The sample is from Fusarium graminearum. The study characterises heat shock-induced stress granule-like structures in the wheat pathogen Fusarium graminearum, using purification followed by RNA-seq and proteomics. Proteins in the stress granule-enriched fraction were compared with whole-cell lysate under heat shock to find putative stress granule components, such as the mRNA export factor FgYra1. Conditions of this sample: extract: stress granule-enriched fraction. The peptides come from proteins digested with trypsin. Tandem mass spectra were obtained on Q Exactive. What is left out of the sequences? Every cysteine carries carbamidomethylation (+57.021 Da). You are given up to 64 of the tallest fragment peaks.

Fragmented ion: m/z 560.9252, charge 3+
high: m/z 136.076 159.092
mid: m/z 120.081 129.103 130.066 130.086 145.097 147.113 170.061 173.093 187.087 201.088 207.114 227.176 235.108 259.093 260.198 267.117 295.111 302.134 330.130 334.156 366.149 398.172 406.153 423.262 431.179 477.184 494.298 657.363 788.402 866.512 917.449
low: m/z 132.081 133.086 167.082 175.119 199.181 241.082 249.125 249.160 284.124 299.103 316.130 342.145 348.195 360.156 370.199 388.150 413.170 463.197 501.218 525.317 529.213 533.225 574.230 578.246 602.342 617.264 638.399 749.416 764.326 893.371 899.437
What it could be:
* TAEEFWEMYAYLK [0.99]
Modifications: none; Theoretical neutral mass: 1679.7541 Da; Precursor error: -0.2 ppm; Explained intensity: 74%; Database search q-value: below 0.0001; Species: Gibberella zeae; Residues whose order the peaks leave open: T1-A2
Peak assignments:
y1: 147.11
y2: 260.20
y3: 423.26
y4: 494.30
y5: 657.36
y6: 788.40
y7: 917.45
b2: 173.09
b3: 302.13
b4: 431.18
b5: 578.25
b6: 764.33
b7: 893.37
y1-H2O: 129.10
y1-NH3: 130.09
y7-H2O: 899.44
b3-H2O: 284.12
b4-H2O: 413.17
a2: 145.10
internal AE: 201.09
internal YA-CO: 207.11
internal YA: 235.11
internal EE-H2O: 241.08
internal EE: 259.09
internal MY-CO: 267.12
internal MY: 295.11
internal WE: 316.13
internal AEE: 330.13
internal FW: 334.16
internal AYL: 348.20
internal MYA: 366.15
internal YAY: 398.17
internal EFW: 463.20
internal MYAY: 529.21
immonium F: 120.08
immonium Y: 136.08
immonium W: 159.09